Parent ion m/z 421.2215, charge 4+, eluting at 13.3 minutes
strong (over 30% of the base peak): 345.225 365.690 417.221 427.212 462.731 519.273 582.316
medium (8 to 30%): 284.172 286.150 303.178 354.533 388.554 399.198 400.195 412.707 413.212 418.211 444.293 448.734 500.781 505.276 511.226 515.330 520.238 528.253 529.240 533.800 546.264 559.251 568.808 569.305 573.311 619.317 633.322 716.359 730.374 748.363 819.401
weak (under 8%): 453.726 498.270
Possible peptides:
  TREELSHALVENQR 99%
Modified residues: none
Chemical formula: C69H116N24O25
Calculated monoisotopic mass: 1680.8543 Da
Precursor mass error: +1.5 ppm
Share of listed intensity explained: 43%
Bond coverage: 7 of 13
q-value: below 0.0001
From protein: Membrane protein (MXAN_5028, Q1D2E0)
Residues: 116-129
Protein's organism: Myxococcus xanthus
Observed mass: 1680.857 Da
Fragment assignments:
- 286.150: y2-NH3
- 303.178: y2
- 400.195: y3-NH3
- 417.221: y3
- 418.211: b7-H2O++
- 427.212: b7++
- 453.726: b8-H2O++
- 462.731: b8++
- 519.273: b9++
- 528.253: y4-H2O
- 529.240: y4-NH3
- 546.264: y4
- 568.808: b10++
- 569.305: b10++ isotope
- 716.359: b6

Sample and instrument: The sample was taken from Myxococcus xanthus DK 1622. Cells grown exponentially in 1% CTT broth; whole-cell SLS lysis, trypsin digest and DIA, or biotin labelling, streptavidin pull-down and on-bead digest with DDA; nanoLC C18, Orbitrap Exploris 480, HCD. Sample details: strain: DK1622 background; material: cells. The protease here was trypsin. Precursors were fragmented using HCD; instrument: Orbitrap Exploris 480.